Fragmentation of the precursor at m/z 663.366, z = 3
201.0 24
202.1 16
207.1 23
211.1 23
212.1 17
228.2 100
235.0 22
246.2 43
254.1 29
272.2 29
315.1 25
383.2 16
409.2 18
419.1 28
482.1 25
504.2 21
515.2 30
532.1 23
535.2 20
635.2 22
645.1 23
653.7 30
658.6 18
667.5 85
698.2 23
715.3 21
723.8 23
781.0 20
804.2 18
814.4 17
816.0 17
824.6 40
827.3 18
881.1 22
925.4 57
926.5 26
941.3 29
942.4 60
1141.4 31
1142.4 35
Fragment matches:
246.2	y2
515.2	y5
925.4	y9
532.1	y10++
667.5	y13++
723.8	y14++
781.0	y15++
824.6	y16++
881.1	y17++
814.4	b16++
658.6	y13-H2O++
211.1	b2-NH3
228.2	b2 or y2-H2O
Suggested sequence: LNLSNLPSSHPVTIGPDVK
Match probability: 99%
Mods: none
Formula: C88H146N24O28
Theoretical neutral mass: 1987.0738 Da
Matched intensity: 43%
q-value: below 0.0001
Protein: ESX secretion system protein YukB (yukB, C0SPA7)
Organism: Bacillus subtilis
Observed mass: 1987.076 Da

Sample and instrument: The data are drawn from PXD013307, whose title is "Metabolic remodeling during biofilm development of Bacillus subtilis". Species: Bacillus subtilis subsp. subtilis NCIB 3610 = ATCC 6051 = DSM 10. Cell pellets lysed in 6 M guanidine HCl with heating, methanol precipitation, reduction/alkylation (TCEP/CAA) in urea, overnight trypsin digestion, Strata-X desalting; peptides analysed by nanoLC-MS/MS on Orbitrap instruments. Sample conditions: strain: NCIB 3610; material: pellicle biofilm cells; time: 28 h. Proteolysis was carried out with trypsin. These are HCD spectra. Low-resolution MS/MS; allow 0.5 m/z on fragment masses.